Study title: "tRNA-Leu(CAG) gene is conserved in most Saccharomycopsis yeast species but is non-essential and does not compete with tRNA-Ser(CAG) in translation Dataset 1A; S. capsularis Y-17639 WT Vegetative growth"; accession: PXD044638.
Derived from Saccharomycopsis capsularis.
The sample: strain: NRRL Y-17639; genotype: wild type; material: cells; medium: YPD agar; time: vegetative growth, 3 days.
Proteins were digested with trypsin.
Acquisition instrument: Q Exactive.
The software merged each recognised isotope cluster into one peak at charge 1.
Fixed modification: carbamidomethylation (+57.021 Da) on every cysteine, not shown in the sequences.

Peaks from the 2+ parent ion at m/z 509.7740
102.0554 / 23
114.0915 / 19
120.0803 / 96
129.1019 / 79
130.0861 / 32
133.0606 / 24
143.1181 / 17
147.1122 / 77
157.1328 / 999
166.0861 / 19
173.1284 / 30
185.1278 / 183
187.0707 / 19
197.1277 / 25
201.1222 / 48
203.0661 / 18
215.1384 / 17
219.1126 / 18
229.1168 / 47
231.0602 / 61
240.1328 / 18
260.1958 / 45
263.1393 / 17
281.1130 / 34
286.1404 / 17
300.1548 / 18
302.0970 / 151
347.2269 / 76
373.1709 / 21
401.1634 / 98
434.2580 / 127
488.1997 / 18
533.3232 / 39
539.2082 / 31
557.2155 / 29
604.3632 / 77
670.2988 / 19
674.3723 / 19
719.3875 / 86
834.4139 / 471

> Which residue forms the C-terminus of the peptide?
Lysine (K).

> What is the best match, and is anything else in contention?
AIDDAVSSIK, 99%

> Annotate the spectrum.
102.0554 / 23 [?]
114.0915 / 19 [?]
120.0803 / 96 [?]
129.1019 / 79 [y1-H2O+]
130.0861 / 32 [y1-NH3+]
133.0606 / 24 [?]
143.1181 / 17 [?]
147.1122 / 77 [y1+]
157.1328 / 999 [a2+]
166.0861 / 19 [?]
173.1284 / 30 [int. SI-CO]
185.1278 / 183 [b2+]
187.0707 / 19 [int. DA]
197.1277 / 25 [?]
201.1222 / 48 [int. SI]
203.0661 / 18 [int. DD-CO]
215.1384 / 17 [?]
219.1126 / 18 [?]
229.1168 / 47 [int. ID]
231.0602 / 61 [int. DD]
240.1328 / 18 [?]
260.1958 / 45 [y2+]
263.1393 / 17 [?]
281.1130 / 34 [?]
286.1404 / 17 [int. DAV]
300.1548 / 18 [b3+]
302.0970 / 151 [int. DDA]
347.2269 / 76 [y3+]
373.1709 / 21 [int. DAVS]
401.1634 / 98 [int. DDAV]
434.2580 / 127 [y4+]
488.1997 / 18 [?]
533.3232 / 39 [y5+]
539.2082 / 31 [?]
557.2155 / 29 [?]
604.3632 / 77 [y6+]
670.2988 / 19 [?]
674.3723 / 19 [?]
719.3875 / 86 [y7+]
834.4139 / 471 [y8+]

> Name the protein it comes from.
CCT-theta (DASC09_011280, A0AAV5QGB9, Saccharomycopsis crataegensis), residues 403 to 412.